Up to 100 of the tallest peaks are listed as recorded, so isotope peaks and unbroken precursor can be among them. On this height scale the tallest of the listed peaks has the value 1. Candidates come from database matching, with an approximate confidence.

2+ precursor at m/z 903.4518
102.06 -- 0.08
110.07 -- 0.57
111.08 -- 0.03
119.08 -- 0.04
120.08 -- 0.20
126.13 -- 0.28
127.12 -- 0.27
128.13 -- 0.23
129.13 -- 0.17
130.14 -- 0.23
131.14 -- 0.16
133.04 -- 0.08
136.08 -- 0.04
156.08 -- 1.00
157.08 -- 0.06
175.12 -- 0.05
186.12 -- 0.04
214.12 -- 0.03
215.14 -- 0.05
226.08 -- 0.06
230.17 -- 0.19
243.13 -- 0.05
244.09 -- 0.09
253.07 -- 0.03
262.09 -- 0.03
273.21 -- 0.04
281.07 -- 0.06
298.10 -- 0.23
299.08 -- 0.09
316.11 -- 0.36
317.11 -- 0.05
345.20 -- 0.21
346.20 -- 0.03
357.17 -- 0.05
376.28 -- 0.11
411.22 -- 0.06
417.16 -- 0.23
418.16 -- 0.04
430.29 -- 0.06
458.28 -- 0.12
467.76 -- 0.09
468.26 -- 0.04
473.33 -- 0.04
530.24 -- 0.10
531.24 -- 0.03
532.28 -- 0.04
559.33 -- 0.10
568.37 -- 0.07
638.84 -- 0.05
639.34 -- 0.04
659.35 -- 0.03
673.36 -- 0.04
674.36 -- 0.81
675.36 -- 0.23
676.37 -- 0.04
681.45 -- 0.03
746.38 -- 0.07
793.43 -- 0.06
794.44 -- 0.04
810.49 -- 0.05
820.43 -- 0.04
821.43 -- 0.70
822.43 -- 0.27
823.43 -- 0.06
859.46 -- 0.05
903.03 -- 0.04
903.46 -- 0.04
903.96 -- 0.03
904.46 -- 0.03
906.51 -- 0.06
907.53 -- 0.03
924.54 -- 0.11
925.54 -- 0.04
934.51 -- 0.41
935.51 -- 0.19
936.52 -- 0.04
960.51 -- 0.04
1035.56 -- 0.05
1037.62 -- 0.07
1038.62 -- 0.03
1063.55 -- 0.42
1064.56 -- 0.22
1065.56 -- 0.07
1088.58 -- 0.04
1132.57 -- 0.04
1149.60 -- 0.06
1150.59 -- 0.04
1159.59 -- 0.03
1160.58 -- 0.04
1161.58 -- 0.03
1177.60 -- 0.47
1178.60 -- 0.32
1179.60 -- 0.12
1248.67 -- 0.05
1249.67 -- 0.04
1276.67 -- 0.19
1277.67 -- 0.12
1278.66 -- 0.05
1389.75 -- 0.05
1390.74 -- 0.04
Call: [+229.1629]-DLTDFLENVLTC[+57.0215]H (confidence 0.99)
Modifications: a TMT 6/10/11-plex tag on the N-terminus and carbamidomethylation on C12
Precursor mass error: +1.2 ppm
Matched intensity: 85%
Cleavages seen: 12 of 12
Species: Homo sapiens
Peptide ends: one end was not made by the enzyme
Fragment ions: 102.06 imm(E); 110.07 imm(H); 111.08 imm(H) 13C; 120.08 imm(F); 126.13 reporter; 127.12 reporter; 128.13 reporter; 129.13 reporter; 130.14 reporter; 131.14 reporter; 133.04 imm(C(cam)); 156.08 y1; 157.08 y1 13C; 186.12 internal-NV-CO; 214.12 internal-NV; 215.14 internal-LT; 226.08 internal-EN-H2O; 230.17 cleaved tag; 243.13 internal-LE; 244.09 internal-EN; 262.09 internal-TC[+57.0215]; 298.10 y2-H2O; 316.11 y2; 317.11 y2 13C; 345.20 b1; 346.20 b1 13C; 357.17 internal-LEN; 417.16 y3; 418.16 y3 13C; 430.29 a2; 458.28 b2; 530.24 y4; 531.24 y4 13C; 559.33 b3; 674.36 b4; 675.36 b4 13C; 676.37 b4 13C2; 793.43 a5; 794.44 a5 13C; 821.43 b5; 822.43 b5 13C; 823.43 b5 13C2; 906.51 a6; 934.51 b6; 935.51 b6 13C; 936.52 b6 13C2; 1035.56 a7; 1063.55 b7; 1064.56 b7 13C; 1065.56 b7 13C2; 1149.60 a8; 1150.59 a8 13C; 1159.59 b8-H2O; 1177.60 b8; 1178.60 b8 13C; 1179.60 b8 13C2; 1248.67 a9; 1249.67 a9 13C; 1276.67 b9; 1277.67 b9 13C; 1278.66 b9 13C2; 1389.75 b10

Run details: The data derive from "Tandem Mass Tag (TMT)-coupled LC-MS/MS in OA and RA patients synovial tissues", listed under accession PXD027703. organism=Homo sapiens. Sample conditions: run type: fraction series; material: synovial tissue; mixed groups: rheumatoid arthritis pools and osteoarthritis pools; extract: high pH reversed-phase peptide fraction. Cleavage enzyme: trypsin. How were the spectra acquired? On Q Exactive, using HCD.